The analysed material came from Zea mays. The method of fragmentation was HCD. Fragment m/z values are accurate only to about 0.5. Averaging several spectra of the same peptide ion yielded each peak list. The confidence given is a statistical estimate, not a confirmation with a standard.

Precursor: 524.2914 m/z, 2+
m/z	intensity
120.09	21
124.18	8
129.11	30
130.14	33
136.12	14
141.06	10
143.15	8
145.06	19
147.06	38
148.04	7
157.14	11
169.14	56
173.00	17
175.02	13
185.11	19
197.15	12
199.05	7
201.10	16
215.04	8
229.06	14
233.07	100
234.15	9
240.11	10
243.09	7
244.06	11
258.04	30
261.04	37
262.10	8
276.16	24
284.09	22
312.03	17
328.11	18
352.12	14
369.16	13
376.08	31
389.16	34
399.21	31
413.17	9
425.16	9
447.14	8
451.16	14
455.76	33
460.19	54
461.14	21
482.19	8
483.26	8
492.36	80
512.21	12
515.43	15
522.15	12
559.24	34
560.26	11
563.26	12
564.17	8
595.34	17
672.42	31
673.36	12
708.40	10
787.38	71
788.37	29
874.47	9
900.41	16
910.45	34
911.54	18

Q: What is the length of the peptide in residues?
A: The peptide is 9 residues long.

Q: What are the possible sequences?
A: M(ox)LDIVALEK - secure, 99%

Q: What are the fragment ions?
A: 147.06 = y1 | 276.16 = y2 | 389.16 = y3 | 460.19 = y4 | 559.24 = y5 | 672.42 = y6 | 787.38 = y7 | 900.41 = y8 | 261.04 = b2 | 376.08 = b3 | 129.11 = y1-18 | 258.04 = y2-18 | 243.09 = b2-18 | 233.07 = a2 | 515.43 = p-18^2+ | 461.14 = y4 isotope | 560.26 = y5 isotope | 673.36 = y6 isotope | 788.37 = y7 isotope

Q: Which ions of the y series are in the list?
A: y1, y2, y3, y4, y5, y6, y7 and y8.

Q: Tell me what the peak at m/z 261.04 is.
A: Ion b2 is the peak at m/z 261.04: the first 2 residues (ML), charge 1+.

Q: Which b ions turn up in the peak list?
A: b2 and b3.